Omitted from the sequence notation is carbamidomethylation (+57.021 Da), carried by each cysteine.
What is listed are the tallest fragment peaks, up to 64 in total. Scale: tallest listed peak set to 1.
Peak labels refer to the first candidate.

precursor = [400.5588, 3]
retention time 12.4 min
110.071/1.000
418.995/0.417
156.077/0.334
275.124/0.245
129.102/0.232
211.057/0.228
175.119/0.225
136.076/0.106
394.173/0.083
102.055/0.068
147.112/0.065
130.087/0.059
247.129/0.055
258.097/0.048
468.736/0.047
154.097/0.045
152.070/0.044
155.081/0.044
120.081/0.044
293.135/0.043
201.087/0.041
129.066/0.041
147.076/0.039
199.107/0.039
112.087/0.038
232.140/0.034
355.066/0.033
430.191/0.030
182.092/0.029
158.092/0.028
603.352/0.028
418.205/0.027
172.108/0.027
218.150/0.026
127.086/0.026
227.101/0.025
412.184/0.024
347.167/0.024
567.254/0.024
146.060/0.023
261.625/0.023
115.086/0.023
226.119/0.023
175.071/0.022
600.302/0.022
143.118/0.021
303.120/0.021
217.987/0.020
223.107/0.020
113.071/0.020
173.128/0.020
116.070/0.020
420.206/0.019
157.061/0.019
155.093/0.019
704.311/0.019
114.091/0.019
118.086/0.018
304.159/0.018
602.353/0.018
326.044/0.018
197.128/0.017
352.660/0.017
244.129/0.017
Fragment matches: 147.112 y1, 218.150 y2, 602.353 y6, 244.129 b2, 129.102 y1-H2O, 130.087 y1-NH3, 226.119 b2-H2O, 227.101 b2-NH3, 102.055 imm(E)
Proposed peptides:
  KDPEKGDVIAK (probable)
Formula: C52H90N14O18; Calculated monoisotopic mass: 1198.6558 Da; Error: -1.0 ppm; Explained intensity: 12%; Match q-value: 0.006; Stretches of unproven order: K1-D2, P3-K5, G6-I9

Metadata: Organism: Arabidopsis thaliana. Proteins were proteolysed with trypsin. Measured on Q Exactive HF-X (HCD).